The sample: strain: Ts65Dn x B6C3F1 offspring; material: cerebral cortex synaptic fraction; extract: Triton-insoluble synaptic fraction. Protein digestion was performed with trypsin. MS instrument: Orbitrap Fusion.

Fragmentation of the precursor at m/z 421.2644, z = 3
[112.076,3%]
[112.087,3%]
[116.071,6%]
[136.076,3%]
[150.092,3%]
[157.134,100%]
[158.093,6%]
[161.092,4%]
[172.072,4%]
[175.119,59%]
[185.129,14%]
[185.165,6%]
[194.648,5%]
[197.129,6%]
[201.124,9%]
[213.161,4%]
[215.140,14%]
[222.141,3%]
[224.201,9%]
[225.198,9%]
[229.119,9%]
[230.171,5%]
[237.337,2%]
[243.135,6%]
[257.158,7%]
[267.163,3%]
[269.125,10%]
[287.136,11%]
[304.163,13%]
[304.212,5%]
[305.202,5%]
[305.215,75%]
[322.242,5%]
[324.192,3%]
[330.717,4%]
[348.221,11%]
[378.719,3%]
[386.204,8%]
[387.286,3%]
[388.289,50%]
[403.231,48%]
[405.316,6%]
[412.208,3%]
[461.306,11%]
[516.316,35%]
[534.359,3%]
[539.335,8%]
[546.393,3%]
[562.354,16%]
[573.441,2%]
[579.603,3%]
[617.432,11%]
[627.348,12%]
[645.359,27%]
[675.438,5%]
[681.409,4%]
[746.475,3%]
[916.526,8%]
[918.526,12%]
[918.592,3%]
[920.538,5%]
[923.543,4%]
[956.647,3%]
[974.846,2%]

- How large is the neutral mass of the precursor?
  Multiplying (m/z − 1.00728) by 3 gives a neutral mass of 1260.771 Da.

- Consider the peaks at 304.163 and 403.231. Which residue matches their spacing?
  A residue mass of 99.068, that of valine (V), matches the observed gap of 99.068.

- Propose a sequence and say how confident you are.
  ALK[+304.2071]EIVER - confident, 99%

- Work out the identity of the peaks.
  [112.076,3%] [none]
[112.087,3%] [immonium R-NH3]
[116.071,6%] [none]
[136.076,3%] [none]
[150.092,3%] [none]
[157.134,100%] [a2]
[158.093,6%] [y1-NH3]
[161.092,4%] [none]
[172.072,4%] [none]
[175.119,59%] [y1]
[185.129,14%] [b2]
[185.165,6%] [internal-IV-CO]
[194.648,5%] [none]
[197.129,6%] [none]
[201.124,9%] [internal-VE-CO]
[213.161,4%] [internal-IV]
[215.140,14%] [internal-EI-CO]
[222.141,3%] [none]
[224.201,9%] [none]
[225.198,9%] [none]
[229.119,9%] [internal-VE]
[230.171,5%] [none]
[237.337,2%] [none]
[243.135,6%] [internal-EI]
[257.158,7%] [none]
[267.163,3%] [none]
[269.125,10%] [none]
[287.136,11%] [y2-NH3]
[304.163,13%] [y2]
[304.212,5%] [none]
[305.202,5%] [none]
[305.215,75%] [whole tag]
[322.242,5%] [none]
[324.192,3%] [none]
[330.717,4%] [none]
[348.221,11%] [none]
[378.719,3%] [none]
[386.204,8%] [y3-NH3]
[387.286,3%] [none]
[388.289,50%] [none]
[403.231,48%] [y3]
[405.316,6%] [none]
[412.208,3%] [none]
[461.306,11%] [none]
[516.316,35%] [y4]
[534.359,3%] [internal-K[+304.2071]E-CO]
[539.335,8%] [y6++]
[546.393,3%] [internal-LK[+304.2071]]
[562.354,16%] [internal-K[+304.2071]E]
[573.441,2%] [none]
[579.603,3%] [none]
[617.432,11%] [b3]
[627.348,12%] [y5-H2O]
[645.359,27%] [y5]
[675.438,5%] [internal-LK[+304.2071]E]
[681.409,4%] [none]
[746.475,3%] [b4]
[916.526,8%] [none]
[918.526,12%] [none]
[918.592,3%] [none]
[920.538,5%] [none]
[923.543,4%] [none]
[956.647,3%] [none]
[974.846,2%] [none]

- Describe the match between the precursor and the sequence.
  Compared with the calculated m/z (421.2648), the error amounts to -1.0 ppm.